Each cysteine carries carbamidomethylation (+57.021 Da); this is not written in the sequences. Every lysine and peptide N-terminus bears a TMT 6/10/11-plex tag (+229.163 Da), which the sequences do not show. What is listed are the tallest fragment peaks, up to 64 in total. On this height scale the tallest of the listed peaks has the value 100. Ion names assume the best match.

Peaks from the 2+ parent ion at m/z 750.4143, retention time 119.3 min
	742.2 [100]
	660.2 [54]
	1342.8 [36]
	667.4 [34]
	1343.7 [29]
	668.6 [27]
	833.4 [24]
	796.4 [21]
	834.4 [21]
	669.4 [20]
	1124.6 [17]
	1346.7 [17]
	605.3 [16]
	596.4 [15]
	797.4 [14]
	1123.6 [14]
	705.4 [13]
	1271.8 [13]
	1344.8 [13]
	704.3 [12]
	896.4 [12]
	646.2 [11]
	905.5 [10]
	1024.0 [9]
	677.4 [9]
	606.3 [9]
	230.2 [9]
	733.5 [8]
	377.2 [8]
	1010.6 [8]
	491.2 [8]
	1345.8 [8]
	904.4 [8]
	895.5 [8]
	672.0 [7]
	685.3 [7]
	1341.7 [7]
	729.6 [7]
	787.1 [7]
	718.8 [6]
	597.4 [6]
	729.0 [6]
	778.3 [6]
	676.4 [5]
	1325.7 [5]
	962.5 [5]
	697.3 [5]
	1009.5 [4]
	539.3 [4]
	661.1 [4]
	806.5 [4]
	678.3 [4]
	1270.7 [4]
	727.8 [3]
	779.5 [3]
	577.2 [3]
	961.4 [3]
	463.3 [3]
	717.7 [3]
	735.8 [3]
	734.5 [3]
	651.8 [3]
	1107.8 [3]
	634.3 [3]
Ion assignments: 742.2 -> prec-NH3++; 660.2 -> b8++; 667.4 -> y4; 833.4 -> b5; 796.4 -> y5; 605.3 -> b3; 596.4 -> y3; 797.4 -> y5 iso1; 1123.6 -> y8; 704.3 -> b4; 377.2 -> b1; 491.2 -> b2; 904.4 -> b6; 895.5 -> y6; 597.4 -> y3 iso1; 676.4 -> a4; 1009.5 -> y7; 539.3 -> y2; 577.2 -> a3; 961.4 -> b7; 463.3 -> a2
Hits:
1) FNNVEAGKY, near certain
Mods: only the fixed ones
Theoretical neutral mass: 1498.8186 Da
Error: -3.0 ppm
Intensity explained: 47%
Backbone bonds with an ion: 8 of 8
Observed mass: 1498.814 Da

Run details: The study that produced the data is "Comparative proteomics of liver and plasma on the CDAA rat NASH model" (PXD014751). Sample organism: Rattus norvegicus. Experimental condition: strain: Han Wistar (RjHan:WI); time: 12 weeks on diet; diet: CDAA and CSAA animals mixed in one TMT plex. Digestion was done with trypsin. Note that the data were acquired on Orbitrap Fusion Lumos with CID fragmentation. Low-resolution MS/MS; allow 0.5 m/z on fragment masses.